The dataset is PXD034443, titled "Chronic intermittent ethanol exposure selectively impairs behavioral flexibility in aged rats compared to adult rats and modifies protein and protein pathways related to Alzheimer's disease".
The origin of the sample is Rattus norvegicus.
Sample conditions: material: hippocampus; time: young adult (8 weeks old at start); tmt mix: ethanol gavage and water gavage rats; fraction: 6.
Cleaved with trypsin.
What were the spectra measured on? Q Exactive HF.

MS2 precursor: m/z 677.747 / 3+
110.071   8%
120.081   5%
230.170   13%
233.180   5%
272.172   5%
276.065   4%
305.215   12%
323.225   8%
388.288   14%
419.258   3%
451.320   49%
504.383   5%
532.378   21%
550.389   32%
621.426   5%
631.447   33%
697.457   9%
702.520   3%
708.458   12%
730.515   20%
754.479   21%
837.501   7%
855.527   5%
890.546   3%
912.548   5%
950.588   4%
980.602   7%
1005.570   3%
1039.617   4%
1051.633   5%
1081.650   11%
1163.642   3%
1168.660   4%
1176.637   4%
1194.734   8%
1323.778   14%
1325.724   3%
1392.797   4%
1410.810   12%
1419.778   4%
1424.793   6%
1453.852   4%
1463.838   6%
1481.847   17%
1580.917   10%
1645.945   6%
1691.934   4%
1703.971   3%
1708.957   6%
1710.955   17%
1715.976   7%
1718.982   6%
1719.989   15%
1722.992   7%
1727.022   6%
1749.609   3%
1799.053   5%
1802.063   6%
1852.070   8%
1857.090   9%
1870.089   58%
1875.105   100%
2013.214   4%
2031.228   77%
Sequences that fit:
  [+304.2071]-NK[+304.2071]ETLESAVK[+304.2071] (prob. 0.99)
Mods: a TMTpro tag on the N-terminus, a TMTpro tag on K2 and a TMTpro tag on K10 | Formula: C71[13C]21H158N16[15N]6O27 | Calculated mass: 2030.2193 Da | Explained intensity: 41% | Bond coverage: 8 of 9 | Measured neutral mass: 2030.219 Da | Order not fixed by the main ion series: K2-E3
Assignments:
  2031.23 p
  451.32 y1
  550.39 y2
  532.38 y2-H2O
  1481.85 b8
  1323.78 b6
  1410.81 b7
  305.22 cleaved tag
  708.46 y4
  1081.65 b4
  1580.92 b9
  1194.73 b5
  837.50 y5
  980.60 b3
  1463.84 b8-H2O
  1051.63 y7
  621.43 y3
  950.59 y6
  1453.85 a8
  1392.80 b7-H2O
  1163.64 y8-NH3
  419.26 b1